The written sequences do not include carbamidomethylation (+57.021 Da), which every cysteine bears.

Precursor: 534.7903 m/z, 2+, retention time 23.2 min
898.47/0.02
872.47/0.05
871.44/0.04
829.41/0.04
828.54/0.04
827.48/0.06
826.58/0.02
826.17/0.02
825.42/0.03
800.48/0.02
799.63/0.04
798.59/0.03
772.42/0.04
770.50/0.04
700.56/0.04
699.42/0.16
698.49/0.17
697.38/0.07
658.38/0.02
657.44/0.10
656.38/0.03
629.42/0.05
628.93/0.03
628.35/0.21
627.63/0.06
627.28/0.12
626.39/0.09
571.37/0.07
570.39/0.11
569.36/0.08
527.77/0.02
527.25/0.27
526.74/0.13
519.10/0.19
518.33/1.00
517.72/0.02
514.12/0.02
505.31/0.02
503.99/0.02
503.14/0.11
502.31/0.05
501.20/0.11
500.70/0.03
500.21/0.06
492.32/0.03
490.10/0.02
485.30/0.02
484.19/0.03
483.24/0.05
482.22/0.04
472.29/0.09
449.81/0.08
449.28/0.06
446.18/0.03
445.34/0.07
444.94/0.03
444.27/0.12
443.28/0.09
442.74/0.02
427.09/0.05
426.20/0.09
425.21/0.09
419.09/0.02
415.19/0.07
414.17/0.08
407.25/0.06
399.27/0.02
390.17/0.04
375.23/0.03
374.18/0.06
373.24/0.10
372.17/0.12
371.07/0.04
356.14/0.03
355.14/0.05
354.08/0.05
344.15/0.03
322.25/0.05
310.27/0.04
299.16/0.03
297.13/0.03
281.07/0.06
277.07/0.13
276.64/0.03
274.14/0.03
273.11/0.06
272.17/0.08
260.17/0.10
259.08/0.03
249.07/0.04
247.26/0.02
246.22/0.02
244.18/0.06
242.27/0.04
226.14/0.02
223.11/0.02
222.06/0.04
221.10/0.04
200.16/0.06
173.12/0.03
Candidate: TAAGAAGPVTPR - 99%
Modifications: none
Elemental formula: C45H77N15O15
Calculated mass: 1067.5724 Da
Error: -5.9 ppm
Matched intensity: 15%
Backbone bonds with an ion: 8 of 11
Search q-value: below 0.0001
Observed mass: 1067.566 Da
Order not shown by the fragments: T1-A2, G4-A5, P11-R12
Peak annotations:
272.17	y2
373.24	y3
472.29	y4
569.36	y5
626.39	y6
697.38	y7
825.42	y9
173.12	b2
244.18	b3
372.17	b5
443.28	b6
500.21	b7
226.14	b3-H2O
425.21	b6-H2O
482.22	b7-H2O

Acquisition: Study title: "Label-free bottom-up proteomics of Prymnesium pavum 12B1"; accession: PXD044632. Organism: Prymnesium parvum. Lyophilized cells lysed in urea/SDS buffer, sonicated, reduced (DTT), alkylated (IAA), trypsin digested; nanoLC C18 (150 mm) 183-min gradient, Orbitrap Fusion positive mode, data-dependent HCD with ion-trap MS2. Cleavage enzyme: trypsin. MS instrument: Orbitrap Fusion | fragmentation: CID. Low-resolution MS/MS; allow 0.5 m/z on fragment masses.